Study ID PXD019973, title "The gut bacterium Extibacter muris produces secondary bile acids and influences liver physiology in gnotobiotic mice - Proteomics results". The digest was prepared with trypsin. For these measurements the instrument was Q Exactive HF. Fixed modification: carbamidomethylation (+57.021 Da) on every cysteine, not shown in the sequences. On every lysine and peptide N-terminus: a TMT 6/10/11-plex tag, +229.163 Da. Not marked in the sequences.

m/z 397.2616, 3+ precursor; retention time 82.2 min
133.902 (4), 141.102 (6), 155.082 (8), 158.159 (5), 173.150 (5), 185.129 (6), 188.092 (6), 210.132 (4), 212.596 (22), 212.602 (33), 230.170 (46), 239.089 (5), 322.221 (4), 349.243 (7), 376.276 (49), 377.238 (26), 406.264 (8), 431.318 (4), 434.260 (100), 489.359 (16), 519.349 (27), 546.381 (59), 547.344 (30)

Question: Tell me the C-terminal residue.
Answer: Lysine, i.e. K.

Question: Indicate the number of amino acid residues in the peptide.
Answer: It has 7 residues.

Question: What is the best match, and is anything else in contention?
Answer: FGIPGLK (near certain, 99%)

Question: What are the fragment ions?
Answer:
434.260,b(2)
546.381,y(3)
376.276,y(1)
230.170,cleaved tag
547.344,b(3)
519.349,a(3)
377.238,b(1)
489.359,y(2)
155.082,PG internal
406.264,a(2)
349.243,a(1)
322.221,y(4)++